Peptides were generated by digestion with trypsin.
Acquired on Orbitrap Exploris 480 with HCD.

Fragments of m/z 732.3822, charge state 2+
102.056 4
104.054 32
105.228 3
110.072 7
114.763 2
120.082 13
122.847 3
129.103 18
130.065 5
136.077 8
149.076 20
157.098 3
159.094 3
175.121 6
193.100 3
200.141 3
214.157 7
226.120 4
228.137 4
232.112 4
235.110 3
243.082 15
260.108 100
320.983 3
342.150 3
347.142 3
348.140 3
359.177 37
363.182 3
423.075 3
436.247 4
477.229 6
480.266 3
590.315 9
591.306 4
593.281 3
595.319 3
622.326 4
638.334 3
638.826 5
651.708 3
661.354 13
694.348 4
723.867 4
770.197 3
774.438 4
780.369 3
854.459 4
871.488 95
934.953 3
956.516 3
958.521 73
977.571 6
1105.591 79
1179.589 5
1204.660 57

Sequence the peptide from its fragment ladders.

The precursor at m/z 732.3822, charge 2+, has a neutral mass of 1462.750 Da.

Start at 19.018 (water plus a proton) and follow the y series from the C-terminus:
y1 175.121: +156.103 = R
y3 363.182: +188.061 = maybe G + M, or S + T; order not shown
y4 477.229: +114.047 = N
y5 590.315: +113.086 = L/I
y6 661.354: +71.039 = A
y7 774.438: +113.084 = L/I
y8 871.488: +97.050 = P
y9 958.521: +87.033 = S
y10 1105.591: +147.070 = F
y11 1204.660: +99.069 = V
Going from the last y ion to the whole peptide (MH+): 259.10 = maybe C + R, or M + Q; order not shown

Stepping through the b ions from the N-terminus, beginning from a proton (1.007):
b2 260.108: +259.101 = maybe C + R, or M + Q; order not shown
b3 359.177: +99.069 = V
b5 593.281: +234.104 = maybe A + Y, or F + S, or H + P; order not shown

These singly charged ions give only part of the sequence: {259.101}VFSPLALN{188.061}R. L stands for leucine or isoleucine, which have the same mass.

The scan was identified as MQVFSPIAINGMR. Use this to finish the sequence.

Gap 259.101 -> MQ (259.099)
Gap 188.061 -> GM (188.062)
Calculated mass 1462.742 Da; observed 1462.750 Da.

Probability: 99%
Assigned peaks: 104.054 -> imm. M; 120.082 -> imm. F; 175.121 -> y1; 200.141 -> internal-QV-CO; 228.137 -> internal-QV; 232.112 -> a2; 235.110 -> internal-FS; 243.082 -> b2-NH3; 260.108 -> b2; 342.150 -> b3-NH3; 359.177 -> b3; 363.182 -> y3; 436.247 -> y8 2+; 477.229 -> y4; 590.315 -> y5; 593.281 -> b5; 661.354 -> y6; 723.867 -> precursor-NH3 2+; 774.438 -> y7; 854.459 -> y8-NH3; 871.488 -> y8; 958.521 -> y9; 1105.591 -> y10; 1204.660 -> y11